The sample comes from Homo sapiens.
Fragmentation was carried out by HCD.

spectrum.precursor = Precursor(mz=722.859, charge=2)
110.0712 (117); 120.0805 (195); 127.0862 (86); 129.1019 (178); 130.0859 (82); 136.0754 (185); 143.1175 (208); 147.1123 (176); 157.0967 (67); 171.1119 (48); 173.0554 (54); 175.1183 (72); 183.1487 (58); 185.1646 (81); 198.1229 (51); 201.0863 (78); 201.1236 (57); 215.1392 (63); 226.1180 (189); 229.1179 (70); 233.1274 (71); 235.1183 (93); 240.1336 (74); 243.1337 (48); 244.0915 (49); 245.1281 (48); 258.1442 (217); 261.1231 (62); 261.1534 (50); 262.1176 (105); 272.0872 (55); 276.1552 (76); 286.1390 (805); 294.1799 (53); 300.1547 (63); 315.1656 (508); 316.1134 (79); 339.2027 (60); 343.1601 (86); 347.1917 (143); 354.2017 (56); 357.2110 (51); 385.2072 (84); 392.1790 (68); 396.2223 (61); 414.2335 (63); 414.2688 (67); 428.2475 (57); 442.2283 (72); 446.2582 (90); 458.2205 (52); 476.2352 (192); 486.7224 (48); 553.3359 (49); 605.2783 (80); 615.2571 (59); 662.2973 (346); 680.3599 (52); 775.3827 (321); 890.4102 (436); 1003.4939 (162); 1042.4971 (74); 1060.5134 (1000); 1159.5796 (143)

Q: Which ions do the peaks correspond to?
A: 147.11 = y1 +K | 276.16 = y2 +E | 347.19 = y3 +A | 476.24 = y4 +E | 605.28 = y5 +E | 662.30 = y6 +G | 775.38 = y7 +L | 890.41 = y8 +D | 1003.49 = y9 +L | 1060.51 = y10 +G | 1159.58 = y11 +V | 173.06 = b2 +GD | 286.14 = b3 +I | 385.21 = b4 +V | 442.23 = b5 +G | 129.10 = y1-H2O | 130.09 = y1-NH3 | 458.22 = y4-H2O | 1042.50 = y10-H2O | 258.14 = a3 | 357.21 = a4 | 414.23 = a5 | 143.12 = internal-GL-CO | 157.10 = internal-VG | 171.11 = internal-GL | 201.09 = internal-EA | 201.12 = internal-DI-CO | 229.12 = internal-DI | 300.15 = internal-LGE | 316.11 = internal-GEE

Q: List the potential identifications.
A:
1. GDIVGLDLGEEAEK | 0.99

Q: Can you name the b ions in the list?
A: b2, b3, b4 and b5.

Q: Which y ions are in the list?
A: y1, y2, y3, y4, y5, y6, y7, y8, y9, y10 and y11.

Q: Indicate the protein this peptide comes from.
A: Tetratricopeptide repeat protein 36 (TTC36, A6NLP5), residues 21 to 34.

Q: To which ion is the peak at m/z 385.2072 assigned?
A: The ion at m/z 385.2072 is b4, corresponding to the first 4 residues (GDIV), charge 1+.